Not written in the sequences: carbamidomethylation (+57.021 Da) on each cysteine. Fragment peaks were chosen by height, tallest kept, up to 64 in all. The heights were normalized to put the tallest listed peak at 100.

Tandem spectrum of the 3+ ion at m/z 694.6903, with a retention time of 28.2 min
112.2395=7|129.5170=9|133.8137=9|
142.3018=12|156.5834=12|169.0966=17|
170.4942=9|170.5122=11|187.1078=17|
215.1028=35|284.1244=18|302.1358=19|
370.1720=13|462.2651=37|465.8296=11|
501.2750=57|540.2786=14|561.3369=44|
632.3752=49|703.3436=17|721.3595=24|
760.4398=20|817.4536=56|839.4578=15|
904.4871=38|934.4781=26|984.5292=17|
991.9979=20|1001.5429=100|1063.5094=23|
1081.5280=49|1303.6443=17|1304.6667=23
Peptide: VDSIQVHSSQPSGQAVTVSR (99%)
PTMs: none
Molecular formula: C86H144N28O32
Calculated monoisotopic mass: 2081.0501 Da
Explained intensity: 77%
Backbone bonds with an ion: 11 of 19
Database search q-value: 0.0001
From protein: Semaphorin-6A (SEMA6A, Q9H2E6)
Protein positions: 966-985
Species: Homo sapiens
Precursor neutral mass: 2081.049 Da
Order not fixed by the main ion series: I4-H7, S8-Q10, T17-R20
Ion assignments: 462.2651 = y4, 561.3369 = y5, 632.3752 = y6, 760.4398 = y7, 817.4536 = y8, 904.4871 = y9, 1001.5429 = y10, 501.2750 = y10^2, 1303.6443 = y13, 934.4781 = y18^2, 991.9979 = y19^2, 215.1028 = b2, 302.1358 = b3, 1081.5280 = b10, 284.1244 = b3-H2O, 1063.5094 = b10-H2O, 187.1078 = a2, 370.1720 = internal QPSG, 540.2786 = internal PSGQAV

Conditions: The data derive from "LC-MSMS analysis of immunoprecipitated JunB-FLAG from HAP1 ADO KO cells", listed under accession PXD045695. The sample is from Homo sapiens. Experimental condition: strain: HAP1; material: cells; genotype: ADO knockout, transfected with JUNB-FLAG plasmid; health: chronic myelogenous leukemia derived cell line; treatment: non-targeting control siRNA; dose: 25 nM siRNA; medium: IMDM; extract: JUNB-FLAG immunoprecipitation (Flag-Trap), Arg-C digest. Mass spectrometer Orbitrap Eclipse, fragmentation HCD.